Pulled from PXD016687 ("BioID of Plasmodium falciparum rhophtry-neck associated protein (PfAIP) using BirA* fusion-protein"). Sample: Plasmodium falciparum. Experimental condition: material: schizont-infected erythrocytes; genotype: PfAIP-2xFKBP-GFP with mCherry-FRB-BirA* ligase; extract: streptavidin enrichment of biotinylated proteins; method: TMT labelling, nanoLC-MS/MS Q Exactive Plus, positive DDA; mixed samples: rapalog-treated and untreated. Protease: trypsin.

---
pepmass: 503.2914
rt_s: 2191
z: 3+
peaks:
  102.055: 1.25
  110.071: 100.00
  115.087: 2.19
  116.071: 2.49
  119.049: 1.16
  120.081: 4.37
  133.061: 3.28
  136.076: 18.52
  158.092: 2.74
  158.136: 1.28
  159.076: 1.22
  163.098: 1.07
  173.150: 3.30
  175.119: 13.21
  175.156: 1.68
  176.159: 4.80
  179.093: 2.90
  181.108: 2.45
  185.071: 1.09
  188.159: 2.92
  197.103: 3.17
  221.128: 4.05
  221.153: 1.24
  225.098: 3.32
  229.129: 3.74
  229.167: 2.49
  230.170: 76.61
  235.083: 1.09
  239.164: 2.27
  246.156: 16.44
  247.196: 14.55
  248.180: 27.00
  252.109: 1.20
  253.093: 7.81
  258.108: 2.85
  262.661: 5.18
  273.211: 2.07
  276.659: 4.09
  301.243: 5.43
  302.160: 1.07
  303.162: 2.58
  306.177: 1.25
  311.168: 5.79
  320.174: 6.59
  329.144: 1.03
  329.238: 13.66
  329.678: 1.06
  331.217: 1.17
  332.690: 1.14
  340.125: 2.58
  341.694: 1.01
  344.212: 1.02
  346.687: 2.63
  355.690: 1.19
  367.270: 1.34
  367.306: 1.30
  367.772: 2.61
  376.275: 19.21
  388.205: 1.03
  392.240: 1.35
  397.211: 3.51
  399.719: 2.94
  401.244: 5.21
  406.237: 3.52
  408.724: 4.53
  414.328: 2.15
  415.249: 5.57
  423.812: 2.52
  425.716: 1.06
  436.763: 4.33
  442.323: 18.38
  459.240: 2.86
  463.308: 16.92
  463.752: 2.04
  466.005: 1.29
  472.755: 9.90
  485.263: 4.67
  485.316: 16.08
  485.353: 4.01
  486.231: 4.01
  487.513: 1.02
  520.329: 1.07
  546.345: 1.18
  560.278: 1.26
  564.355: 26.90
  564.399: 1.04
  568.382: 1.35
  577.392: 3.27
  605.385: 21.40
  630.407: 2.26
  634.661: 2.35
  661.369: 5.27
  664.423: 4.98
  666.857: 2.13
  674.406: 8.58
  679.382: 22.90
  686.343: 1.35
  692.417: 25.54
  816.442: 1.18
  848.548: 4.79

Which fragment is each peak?
imm. H (110.071), imm. Y (136.076), internal SH-CO (197.103), internal SH (225.098), cleaved tag (230.170), internal HD (253.093), a1 (301.243), b1 (329.238), internal SHD (340.125), y1 (376.275), y5-H2O++ (399.719), b5-H2O++ (406.237), y5++ (408.724), a2 (414.328), b2 (442.323), y2 (463.308), b6-H2O++ (463.752), b6++ (472.755), y3-H2O (546.345), y3 (564.355), a3 (577.392), b3 (605.385), y4-H2O (661.369), a4 (664.423), b4-H2O (674.406), y4 (679.382), b4 (692.417), y5 (816.442)

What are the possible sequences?
[+229.1629]-VLYSHDTSK[+229.1629] [confident]

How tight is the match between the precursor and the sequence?
That is an error of +5.0 ppm, since the calculated m/z is 503.2889.

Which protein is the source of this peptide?
Transmembrane emp24 domain-containing protein, putative (PF3D7_0526900, A0A5K1K8K6), residues 75 to 83.

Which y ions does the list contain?
y1, y2, y3, y4 and y5.

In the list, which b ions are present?
b1, b2, b3, b4 and b6.